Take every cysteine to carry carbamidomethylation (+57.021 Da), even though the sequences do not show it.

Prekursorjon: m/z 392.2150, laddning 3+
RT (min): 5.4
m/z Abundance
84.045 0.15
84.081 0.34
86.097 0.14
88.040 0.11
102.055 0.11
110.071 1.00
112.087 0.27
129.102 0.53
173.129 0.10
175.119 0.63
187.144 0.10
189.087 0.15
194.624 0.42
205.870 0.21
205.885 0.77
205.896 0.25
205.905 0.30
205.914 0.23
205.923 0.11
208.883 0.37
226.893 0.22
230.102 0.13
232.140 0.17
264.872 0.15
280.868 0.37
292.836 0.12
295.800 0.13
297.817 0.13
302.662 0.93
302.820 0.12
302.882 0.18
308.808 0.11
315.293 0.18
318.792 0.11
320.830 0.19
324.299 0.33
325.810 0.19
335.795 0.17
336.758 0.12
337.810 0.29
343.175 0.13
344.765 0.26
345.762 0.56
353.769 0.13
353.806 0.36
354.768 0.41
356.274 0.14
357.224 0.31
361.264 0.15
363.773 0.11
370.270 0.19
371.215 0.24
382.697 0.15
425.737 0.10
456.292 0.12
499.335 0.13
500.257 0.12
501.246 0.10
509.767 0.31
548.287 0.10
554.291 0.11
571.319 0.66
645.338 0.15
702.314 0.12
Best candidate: RTVVDSEGRR (very strong)
PTMs: none | Elemental formula: C46H83N19O17 | Theoretical neutral mass: 1173.6214 Da | Error: +1.5 ppm | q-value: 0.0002 | Protein match: HCLS1-associated protein X-1 (Hax1, O35387) | Protein's organism: Mus musculus | Precursor neutral mass: 1173.623 Da
Ions assigned: 175.12 (y(1)); 194.62 (y(3)++); 302.66 (y(5)++); 509.77 (y(9)++); 357.22 (b(3)); 456.29 (b(4)); 571.32 (b(5)); 371.22 (y(3)-NH3); 500.26 (y(4)-NH3); 702.31 (y(6)-NH3); 554.29 (b(5)-NH3); 84.05 (immonium E-H2O); 88.04 (immonium D); 102.06 (immonium E); 112.09 (immonium R-NH3)

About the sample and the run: Sample organism: Mus musculus. Experimental condition: genotype: wild type; treatment: IgG control pull-down. Digestion of the proteins employed trypsin. Mass spectrometer Q Exactive, fragmentation HCD.